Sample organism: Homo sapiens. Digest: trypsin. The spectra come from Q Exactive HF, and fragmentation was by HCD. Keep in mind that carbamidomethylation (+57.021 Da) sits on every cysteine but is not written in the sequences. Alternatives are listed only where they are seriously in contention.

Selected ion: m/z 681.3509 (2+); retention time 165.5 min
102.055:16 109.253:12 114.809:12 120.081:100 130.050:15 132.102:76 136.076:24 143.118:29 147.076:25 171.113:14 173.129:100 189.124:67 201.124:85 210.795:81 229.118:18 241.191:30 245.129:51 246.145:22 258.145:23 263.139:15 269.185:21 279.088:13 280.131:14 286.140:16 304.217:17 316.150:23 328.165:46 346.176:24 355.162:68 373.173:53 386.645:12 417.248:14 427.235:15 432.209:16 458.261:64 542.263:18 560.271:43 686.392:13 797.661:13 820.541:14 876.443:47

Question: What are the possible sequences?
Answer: SLDGIPFTVDAGGL
Confidence: 99%
Competing matches: n/a

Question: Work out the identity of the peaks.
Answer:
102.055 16 unknown
109.253 12 unknown
114.809 12 unknown
120.081 100 imm(F)
130.050 15 unknown
132.102 76 y1
136.076 24 unknown
143.118 29 unknown
147.076 25 unknown
171.113 14 y2-H2O
173.129 100 a2
189.124 67 y2
201.124 85 b2
210.795 81 unknown
229.118 18 int LD
241.191 30 unknown
245.129 51 int PF
246.145 22 y3
258.145 23 unknown
263.139 15 unknown
269.185 21 unknown
279.088 13 unknown
280.131 14 unknown
286.140 16 int LDG
304.217 17 unknown
316.150 23 b3
328.165 46 int PFT-H2O
346.176 24 int PFT
355.162 68 b4-H2O
373.173 53 b4
386.645 12 unknown
417.248 14 unknown
427.235 15 unknown
432.209 16 y5
458.261 64 unknown
542.263 18 unknown
560.271 43 int PFTVD
686.392 13 unknown
797.661 13 unknown
820.541 14 unknown
876.443 47 y9

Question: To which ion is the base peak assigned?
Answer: For m/z 120.081, the assignment is imm(F): the immonium ion of phenylalanine.

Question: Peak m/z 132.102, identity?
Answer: mz=132.102; ion=y1; description=the last residue (L), charge 1+

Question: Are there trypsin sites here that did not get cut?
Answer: None were missed.

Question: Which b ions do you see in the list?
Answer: b2, b3 and b4.